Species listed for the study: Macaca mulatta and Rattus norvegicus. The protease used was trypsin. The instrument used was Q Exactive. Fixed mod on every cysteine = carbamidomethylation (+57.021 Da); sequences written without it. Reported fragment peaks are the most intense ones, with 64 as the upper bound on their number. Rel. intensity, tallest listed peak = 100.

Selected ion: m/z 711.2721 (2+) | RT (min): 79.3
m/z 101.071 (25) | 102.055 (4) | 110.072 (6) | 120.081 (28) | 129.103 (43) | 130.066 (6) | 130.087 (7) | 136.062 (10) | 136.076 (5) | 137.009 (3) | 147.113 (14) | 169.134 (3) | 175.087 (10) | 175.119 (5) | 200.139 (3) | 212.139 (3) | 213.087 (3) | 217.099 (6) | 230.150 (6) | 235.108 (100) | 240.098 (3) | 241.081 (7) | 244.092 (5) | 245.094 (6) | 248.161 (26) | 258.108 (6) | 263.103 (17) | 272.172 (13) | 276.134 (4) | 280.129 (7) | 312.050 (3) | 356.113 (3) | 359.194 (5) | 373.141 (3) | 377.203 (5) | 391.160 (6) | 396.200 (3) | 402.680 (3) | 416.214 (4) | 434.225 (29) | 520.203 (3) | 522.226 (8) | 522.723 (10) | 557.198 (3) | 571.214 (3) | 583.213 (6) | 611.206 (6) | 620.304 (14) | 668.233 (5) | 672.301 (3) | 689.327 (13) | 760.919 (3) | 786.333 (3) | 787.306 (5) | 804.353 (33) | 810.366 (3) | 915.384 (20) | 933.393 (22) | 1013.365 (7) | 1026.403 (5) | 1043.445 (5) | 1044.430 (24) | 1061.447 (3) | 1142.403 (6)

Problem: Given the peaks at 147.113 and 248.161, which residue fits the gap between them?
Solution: The residue mass of threonine (T) is 101.048, which matches the gap of 101.048.

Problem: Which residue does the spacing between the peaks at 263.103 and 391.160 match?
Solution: The residue matching the gap of 128.057 is glutamine (Q), residue mass 128.059.

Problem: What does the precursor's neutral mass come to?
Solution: The m/z less the proton mass (1.00728), all multiplied by 2, is 1420.530 Da.

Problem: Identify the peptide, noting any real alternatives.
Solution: DFQEDS(+79.97)WGETK (90%)

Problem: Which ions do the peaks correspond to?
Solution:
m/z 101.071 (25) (imm. Q) | 102.055 (4) (imm. E) | 110.072 (6) (?) | 120.081 (28) (imm. F) | 129.103 (43) (y1-H2O) | 130.066 (6) (?) | 130.087 (7) (y1-NH3) | 136.062 (10) (?) | 136.076 (5) (?) | 137.009 (3) (?) | 147.113 (14) (y1) | 169.134 (3) (?) | 175.087 (10) (?) | 175.119 (5) (?) | 200.139 (3) (?) | 212.139 (3) (?) | 213.087 (3) (?) | 217.099 (6) (?) | 230.150 (6) (y2-H2O) | 235.108 (100) (a2) | 240.098 (3) (QE-H2O internal) | 241.081 (7) (?) | 244.092 (5) (?) | 245.094 (6) (b2-H2O) | 248.161 (26) (y2) | 258.108 (6) (QE internal) | 263.103 (17) (b2) | 272.172 (13) (?) | 276.134 (4) (FQ internal) | 280.129 (7) (?) | 312.050 (3) (?) | 356.113 (3) (?) | 359.194 (5) (y3-H2O) | 373.141 (3) (?) | 377.203 (5) (y3) | 391.160 (6) (b3) | 396.200 (3) (?) | 402.680 (3) (y7-H3PO4++) | 416.214 (4) (y4-H2O) | 434.225 (29) (y4) | 520.203 (3) (b4) | 522.226 (8) (?) | 522.723 (10) (?) | 557.198 (3) (?) | 571.214 (3) (y9-H2O++) | 583.213 (6) (?) | 611.206 (6) (?) | 620.304 (14) (y5) | 668.233 (5) (?) | 672.301 (3) (?) | 689.327 (13) (y6-H3PO4) | 760.919 (3) (?) | 786.333 (3) (?) | 787.306 (5) (y6) | 804.353 (33) (y7-H3PO4) | 810.366 (3) (?) | 915.384 (20) (?) | 933.393 (22) (y8-H3PO4) | 1013.365 (7) (y8-H2O) | 1026.403 (5) (?) | 1043.445 (5) (?) | 1044.430 (24) (?) | 1061.447 (3) (y9-H3PO4) | 1142.403 (6) (y9-NH3)

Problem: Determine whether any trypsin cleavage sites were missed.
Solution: There are none.

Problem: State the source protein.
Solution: Microtubule-associated protein 1A (Map1a, P34926, Rattus norvegicus), residues 1017 to 1027 (other genes whose proteins hold it: 2).

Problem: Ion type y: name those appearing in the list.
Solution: y1, y2, y3, y4, y5 and y6.